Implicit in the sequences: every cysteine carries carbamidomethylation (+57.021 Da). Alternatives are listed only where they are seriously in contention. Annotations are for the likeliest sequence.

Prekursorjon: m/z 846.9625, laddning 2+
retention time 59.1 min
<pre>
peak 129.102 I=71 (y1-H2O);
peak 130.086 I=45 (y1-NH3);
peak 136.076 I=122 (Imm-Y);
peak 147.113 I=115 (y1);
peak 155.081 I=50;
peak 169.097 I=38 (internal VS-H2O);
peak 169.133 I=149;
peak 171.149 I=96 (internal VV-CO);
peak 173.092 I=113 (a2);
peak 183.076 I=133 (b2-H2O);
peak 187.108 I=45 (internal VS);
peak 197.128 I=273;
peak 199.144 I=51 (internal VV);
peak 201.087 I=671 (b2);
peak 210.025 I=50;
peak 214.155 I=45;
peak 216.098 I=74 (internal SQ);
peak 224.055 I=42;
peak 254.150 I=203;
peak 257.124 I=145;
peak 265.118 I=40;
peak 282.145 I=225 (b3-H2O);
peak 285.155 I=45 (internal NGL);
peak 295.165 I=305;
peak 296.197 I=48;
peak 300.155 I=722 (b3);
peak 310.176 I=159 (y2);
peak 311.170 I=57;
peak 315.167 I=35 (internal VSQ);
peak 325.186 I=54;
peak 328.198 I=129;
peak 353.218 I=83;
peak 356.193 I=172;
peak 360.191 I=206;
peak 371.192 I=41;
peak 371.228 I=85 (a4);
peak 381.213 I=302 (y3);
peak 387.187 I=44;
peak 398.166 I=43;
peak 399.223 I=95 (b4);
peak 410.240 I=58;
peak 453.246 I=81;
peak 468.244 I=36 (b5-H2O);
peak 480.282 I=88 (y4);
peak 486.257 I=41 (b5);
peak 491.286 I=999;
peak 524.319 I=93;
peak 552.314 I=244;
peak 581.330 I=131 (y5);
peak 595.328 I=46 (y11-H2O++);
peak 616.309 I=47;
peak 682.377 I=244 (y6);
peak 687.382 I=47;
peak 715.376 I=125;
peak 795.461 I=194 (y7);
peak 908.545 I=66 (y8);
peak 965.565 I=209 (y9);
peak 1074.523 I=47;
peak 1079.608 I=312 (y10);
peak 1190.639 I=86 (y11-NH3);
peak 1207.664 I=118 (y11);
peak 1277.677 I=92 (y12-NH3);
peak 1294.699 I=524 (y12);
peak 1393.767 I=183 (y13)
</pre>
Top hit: EAVVSQNGLLTTVAYK - firm
PTMs: none
Error: +0.6 ppm
Matched intensity: 59%
Source protein: glycerol kinase (PLOB_00013614, A0ABN8NG47)
Protein's organism: Porites lobata
Precursor neutral mass: 1691.910 Da
Order not fixed by the main ion series: E1-A2

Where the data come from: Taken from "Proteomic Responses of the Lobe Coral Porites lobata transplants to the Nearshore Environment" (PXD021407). The sample analysed here came from Porites lobata. Sample details: material: coral fragment; extract: host S9 post-mitochondrial protein fraction, tryptic digest. The peptides come from proteins digested with trypsin. Instrument: Q Exactive (fragmentation by HCD).